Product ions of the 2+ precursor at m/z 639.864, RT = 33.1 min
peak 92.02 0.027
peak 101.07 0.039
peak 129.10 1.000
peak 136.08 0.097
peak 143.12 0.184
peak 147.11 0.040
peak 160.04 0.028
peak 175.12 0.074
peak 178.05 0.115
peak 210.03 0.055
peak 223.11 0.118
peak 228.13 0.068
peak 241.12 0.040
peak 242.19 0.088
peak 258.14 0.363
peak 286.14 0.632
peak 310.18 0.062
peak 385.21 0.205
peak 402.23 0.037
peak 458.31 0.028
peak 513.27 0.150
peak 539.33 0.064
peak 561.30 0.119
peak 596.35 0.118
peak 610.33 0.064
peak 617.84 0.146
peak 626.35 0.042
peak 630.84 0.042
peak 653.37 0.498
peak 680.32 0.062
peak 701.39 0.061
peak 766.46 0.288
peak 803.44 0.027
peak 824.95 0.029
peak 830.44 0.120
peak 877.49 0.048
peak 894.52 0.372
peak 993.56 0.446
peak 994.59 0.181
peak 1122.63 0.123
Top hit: [Carbamidomethyl]-VEVQIGGPGPLR
Probability correct: 85%
Mods: carbamidomethylation on the N-terminus
Calculated monoisotopic mass: 1277.7092 Da
Intensity explained: 65%
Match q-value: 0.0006
From protein: Lysyl oxidase homolog 3 (LOXL3, P58215)
Organism: Homo sapiens
Order taken from the database: P8-L11
Labelled peaks: 101.07 is imm Q | 129.10 is a1 | 175.12 is y1 | 228.13 is VQ internal | 258.14 is a2 | 286.14 is b2 | 385.21 is b3 | 513.27 is b4 | 539.33 is y5 | 596.35 is y6 | 626.35 is b5 | 653.37 is y7 | 766.46 is y8 | 877.49 is y9-NH3 | 894.52 is y9 | 1122.63 is y11

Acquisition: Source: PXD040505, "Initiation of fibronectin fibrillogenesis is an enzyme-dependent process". The sample comes from Homo sapiens. Enzyme: trypsin. Fragmented using HCD.